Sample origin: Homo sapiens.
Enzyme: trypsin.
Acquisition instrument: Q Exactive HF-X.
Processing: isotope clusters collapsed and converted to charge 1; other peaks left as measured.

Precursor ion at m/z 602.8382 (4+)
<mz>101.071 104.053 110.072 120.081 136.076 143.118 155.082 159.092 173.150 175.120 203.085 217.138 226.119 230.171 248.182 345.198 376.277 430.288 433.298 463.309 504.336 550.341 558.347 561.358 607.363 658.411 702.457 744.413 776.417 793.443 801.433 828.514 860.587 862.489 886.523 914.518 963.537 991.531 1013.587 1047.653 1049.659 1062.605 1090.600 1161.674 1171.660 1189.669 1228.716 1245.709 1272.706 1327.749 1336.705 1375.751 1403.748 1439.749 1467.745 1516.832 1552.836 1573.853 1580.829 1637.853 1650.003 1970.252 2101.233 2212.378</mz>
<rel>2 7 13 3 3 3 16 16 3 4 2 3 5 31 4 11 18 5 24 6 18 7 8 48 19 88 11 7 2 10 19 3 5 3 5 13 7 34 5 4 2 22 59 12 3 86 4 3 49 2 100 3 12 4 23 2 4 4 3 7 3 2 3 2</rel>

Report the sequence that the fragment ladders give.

The precursor appears at m/z 602.8382 with charge 4+; its neutral mass is 2407.324 Da.

From a start of water plus a proton (19.018), the y ions read from the C-terminal end:
y1 376.277: +357.259 = K(+229.16)
y2 433.298: +57.021 = G
y3 504.336: +71.038 = A
y4 561.358: +57.022 = G
y5 658.411: +97.053 = P
y7 828.514: +170.103 = a gap, perhaps A + V, or G + L/I
Beyond the last y ion, up to the whole peptide (MH+): 1579.82 = a gap, left open

b ladder from the N-terminus, baseline proton = 1.007:
b2 702.457: +701.450 = a gap, perhaps D + K(+229.16), after taking off the terminal +229.16
b3 862.489: +160.032 = C(+57.02)
b4 991.531: +129.042 = E
b5 1090.600: +99.069 = V
b6 1189.669: +99.069 = V
b7 1336.705: +147.036 = M(+15.99)
b8 1467.745: +131.040 = M
b9 1580.829: +113.084 = L/I
b10 1637.853: +57.024 = G

From b 1637.853, y 658.411 and the neutral mass: 113.07 = L/I

Combined: <701.450>C[Carbamidomethyl]EVVM[Oxidation]MLGLPGAGK[TMT6plex]. These steps give only the mass of each gap. Each L may be isoleucine.

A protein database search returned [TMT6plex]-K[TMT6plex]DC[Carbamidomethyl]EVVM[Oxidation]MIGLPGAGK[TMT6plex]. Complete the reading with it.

- [TMT6plex]-K[TMT6plex]D: calculated 701.448, observed 701.450
Its calculated mass is 2407.325 Da, and the precursor gives 2407.324.

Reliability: 85%
Alternative assignments: [TMT6plex]-K[TMT6plex]DC[Carbamidomethyl]EVVMM[Oxidation]IGLPGAGK[TMT6plex] (prob. 10%)
Interpreted peaks (best match):
104.053,imm. M
155.082,internal PG
226.119,internal PGA
230.171,intact tag
376.277,y1
433.298,y2
504.336,y3
561.358,y4
658.411,y5
702.457,b2
828.514,y7
862.489,b3
963.537,a4
991.531,b4
1062.605,a5
1090.600,b5
1161.674,a6
1171.660,b6-18
1189.669,b6
1272.706,b7-64
1336.705,b7
1403.748,b8-64
1439.749,a8
1467.745,b8
1516.832,b9-64
1552.836,a9
1573.853,b10-64
1580.829,b9
1637.853,b10